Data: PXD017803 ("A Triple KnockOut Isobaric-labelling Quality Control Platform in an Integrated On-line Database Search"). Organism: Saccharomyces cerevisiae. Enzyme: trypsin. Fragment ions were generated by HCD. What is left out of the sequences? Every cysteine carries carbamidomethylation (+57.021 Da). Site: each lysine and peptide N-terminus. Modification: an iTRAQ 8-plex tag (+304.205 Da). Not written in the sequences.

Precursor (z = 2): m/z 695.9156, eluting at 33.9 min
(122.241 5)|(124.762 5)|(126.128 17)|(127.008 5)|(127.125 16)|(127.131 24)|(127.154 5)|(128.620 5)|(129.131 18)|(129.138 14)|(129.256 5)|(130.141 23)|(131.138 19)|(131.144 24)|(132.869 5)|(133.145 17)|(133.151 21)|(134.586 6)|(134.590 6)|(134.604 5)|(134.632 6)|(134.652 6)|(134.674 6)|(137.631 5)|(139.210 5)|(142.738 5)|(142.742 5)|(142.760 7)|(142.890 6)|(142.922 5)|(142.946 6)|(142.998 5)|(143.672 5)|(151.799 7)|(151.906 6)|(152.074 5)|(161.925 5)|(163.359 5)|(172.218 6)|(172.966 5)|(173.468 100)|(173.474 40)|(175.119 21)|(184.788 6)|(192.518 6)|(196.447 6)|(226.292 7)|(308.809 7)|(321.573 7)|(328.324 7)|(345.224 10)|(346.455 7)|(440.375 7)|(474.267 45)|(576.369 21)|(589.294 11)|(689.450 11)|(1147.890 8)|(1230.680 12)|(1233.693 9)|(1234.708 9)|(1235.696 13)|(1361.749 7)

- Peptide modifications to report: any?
  None to report.

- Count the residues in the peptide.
  Length: 10 residues.

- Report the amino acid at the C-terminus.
  Arginine, symbol R.

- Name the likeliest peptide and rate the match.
  #1 SLAILDEIGR - firm

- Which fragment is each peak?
  y1 = 175.119; y3 = 345.224; y4 = 474.267; b3 = 576.369; y5 = 589.294; b4 = 689.450

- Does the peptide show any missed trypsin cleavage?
  No missed sites.

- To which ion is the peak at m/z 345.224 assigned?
  The m/z 345.224 peak is y3, meaning the last 3 residues (IGR), charge 1+.